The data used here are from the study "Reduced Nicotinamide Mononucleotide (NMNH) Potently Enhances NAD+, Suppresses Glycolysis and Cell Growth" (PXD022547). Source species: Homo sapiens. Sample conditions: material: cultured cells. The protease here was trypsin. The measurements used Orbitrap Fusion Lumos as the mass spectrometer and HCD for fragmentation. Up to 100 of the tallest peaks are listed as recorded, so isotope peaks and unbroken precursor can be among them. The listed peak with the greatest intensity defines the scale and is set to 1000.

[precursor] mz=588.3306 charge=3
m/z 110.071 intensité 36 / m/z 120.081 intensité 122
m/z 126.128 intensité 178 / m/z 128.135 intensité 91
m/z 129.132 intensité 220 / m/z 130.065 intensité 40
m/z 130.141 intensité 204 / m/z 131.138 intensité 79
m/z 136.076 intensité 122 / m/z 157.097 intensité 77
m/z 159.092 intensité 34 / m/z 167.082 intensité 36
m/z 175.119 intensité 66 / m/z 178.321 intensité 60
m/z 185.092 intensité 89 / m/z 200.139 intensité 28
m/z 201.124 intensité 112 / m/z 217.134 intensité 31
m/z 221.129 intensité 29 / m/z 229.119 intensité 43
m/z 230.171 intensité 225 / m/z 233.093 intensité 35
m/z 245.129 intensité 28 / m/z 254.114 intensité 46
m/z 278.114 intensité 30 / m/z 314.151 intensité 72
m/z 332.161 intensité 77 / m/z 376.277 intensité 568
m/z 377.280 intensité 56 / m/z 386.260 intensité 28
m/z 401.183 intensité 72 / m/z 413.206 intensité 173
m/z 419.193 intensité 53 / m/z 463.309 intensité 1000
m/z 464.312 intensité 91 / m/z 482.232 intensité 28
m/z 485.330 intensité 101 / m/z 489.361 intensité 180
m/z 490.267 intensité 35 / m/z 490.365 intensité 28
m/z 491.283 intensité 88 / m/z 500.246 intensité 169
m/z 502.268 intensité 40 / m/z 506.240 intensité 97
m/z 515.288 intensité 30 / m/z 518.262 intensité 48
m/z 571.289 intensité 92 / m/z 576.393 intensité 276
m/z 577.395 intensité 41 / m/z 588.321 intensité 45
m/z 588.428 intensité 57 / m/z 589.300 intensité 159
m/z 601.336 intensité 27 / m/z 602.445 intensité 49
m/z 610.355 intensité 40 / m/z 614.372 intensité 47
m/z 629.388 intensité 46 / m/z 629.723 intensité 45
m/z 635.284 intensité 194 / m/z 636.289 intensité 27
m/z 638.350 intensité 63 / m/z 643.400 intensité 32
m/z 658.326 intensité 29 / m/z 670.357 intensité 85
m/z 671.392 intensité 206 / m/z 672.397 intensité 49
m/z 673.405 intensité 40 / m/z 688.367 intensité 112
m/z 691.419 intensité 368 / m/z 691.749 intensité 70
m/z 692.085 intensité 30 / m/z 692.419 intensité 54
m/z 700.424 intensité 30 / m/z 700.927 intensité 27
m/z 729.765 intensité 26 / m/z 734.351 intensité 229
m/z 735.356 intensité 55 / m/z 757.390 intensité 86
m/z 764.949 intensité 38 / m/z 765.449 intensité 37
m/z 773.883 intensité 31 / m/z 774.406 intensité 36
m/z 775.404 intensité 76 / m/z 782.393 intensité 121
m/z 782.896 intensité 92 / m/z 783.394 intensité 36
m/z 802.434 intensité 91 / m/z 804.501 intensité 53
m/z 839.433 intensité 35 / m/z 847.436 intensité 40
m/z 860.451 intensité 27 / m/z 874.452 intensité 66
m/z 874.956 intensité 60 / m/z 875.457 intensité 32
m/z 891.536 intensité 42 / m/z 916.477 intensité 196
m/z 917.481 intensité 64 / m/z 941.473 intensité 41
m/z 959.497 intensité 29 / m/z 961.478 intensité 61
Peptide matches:
1) SPFSVAVSPSLDLSK(+229.16) (very strong, 99%)
Molecular formula: C77[13C]4H132N17[15N]O25; Theoretical neutral mass: 1761.9716 Da; Mass error: -0.9 ppm; Explained intensity: 57%; Cleavages seen: 12 of 14; Residues the ladder does not order: S1-P2, A6-V7
Fragment ions:
immonium F	120.081
reporter	126.128
reporter	128.135
reporter	129.132
reporter	130.141
reporter	131.138
a2	157.097
b2-18	167.082
b2	185.092
int SL	201.124
int PF-28	217.134
int LD	229.119
intact tag	230.171
int PF	245.129
b3-18	314.151
b3	332.161
y1	376.277
y1+i	377.280
b4-18	401.183
int PSLD	413.206
b4	419.193
y2	463.309
y2+i	464.312
a5	490.267
int PFSVA	502.268
b5	518.262
b6-18	571.289
y3	576.393
y3+i	577.395
int PFSVAV	601.336
b7-18	670.357
y4-18	673.405
b7	688.367
y4	691.419
y4+i	692.419
b8-18	757.390
b8	775.404
y5	804.501
y6	891.536
b10-18	941.473